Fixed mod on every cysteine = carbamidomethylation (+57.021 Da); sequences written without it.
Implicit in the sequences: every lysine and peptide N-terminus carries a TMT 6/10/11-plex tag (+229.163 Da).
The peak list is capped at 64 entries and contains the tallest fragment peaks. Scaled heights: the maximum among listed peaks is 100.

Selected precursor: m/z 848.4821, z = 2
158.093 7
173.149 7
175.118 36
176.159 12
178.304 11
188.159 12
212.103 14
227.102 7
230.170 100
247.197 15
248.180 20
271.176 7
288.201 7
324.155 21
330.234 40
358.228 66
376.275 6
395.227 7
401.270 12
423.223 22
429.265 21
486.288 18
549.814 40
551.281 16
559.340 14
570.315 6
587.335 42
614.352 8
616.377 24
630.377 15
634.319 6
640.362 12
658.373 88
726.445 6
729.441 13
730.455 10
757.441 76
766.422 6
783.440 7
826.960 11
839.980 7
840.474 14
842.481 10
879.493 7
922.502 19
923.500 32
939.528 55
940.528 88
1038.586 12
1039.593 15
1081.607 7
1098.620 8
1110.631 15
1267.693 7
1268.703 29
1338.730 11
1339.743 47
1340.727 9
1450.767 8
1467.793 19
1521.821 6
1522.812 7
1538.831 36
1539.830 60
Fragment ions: 175.118 (y1), 288.201 (y2), 616.377 (y5), 842.481 (y7), 939.528 (y8), 1038.586 (y9), 1267.693 (y12), 1338.730 (y13), 358.228 (b1), 429.265 (b2), 486.288 (b3), 587.335 (b4), 658.373 (b5), 757.441 (b6), 1521.821 (b13), 158.093 (y1-NH3), 271.176 (y2-NH3), 922.502 (y8-NH3), 570.315 (b4-NH3), 640.362 (b5-H2O), 330.234 (a1), 401.270 (a2), 559.340 (a4), 630.377 (a5), 729.441 (a6), 839.980 (precursor-NH3++), 227.102 (internal PE), 324.155 (internal PPE), 423.223 (internal VPPE), 551.281 (internal PPEVQ), 230.170 (cleaved tag), 840.474 (precursor-NH3++ M+1), 1039.593 (y9 M+1), 1522.812 (b13 M+1)
Best hit: QAGTAVPPEVQTLR
Match probability: 99%
Mods: only the fixed ones | Elemental formula: C71[13C]4H127N20[15N]O23 | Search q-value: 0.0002 | Protein: Coiled-coil domain-containing protein 22 (Ccdc22, Q9JIG7) | Residues: 14-27 | Taxon: Mus musculus | Observed mass: 1694.950 Da

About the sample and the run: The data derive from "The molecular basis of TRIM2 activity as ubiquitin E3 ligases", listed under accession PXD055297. Species listed for the study: Homo sapiens and Mus musculus. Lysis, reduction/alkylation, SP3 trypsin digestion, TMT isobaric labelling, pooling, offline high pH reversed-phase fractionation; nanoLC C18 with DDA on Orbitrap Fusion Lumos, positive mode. Experimental condition: method: TMT isobaric labelling, high pH reversed-phase fractionation, nanoLC-MS/MS DDA; fraction: fraction 7. The protease here was trypsin. Tandem mass spectra were obtained by HCD.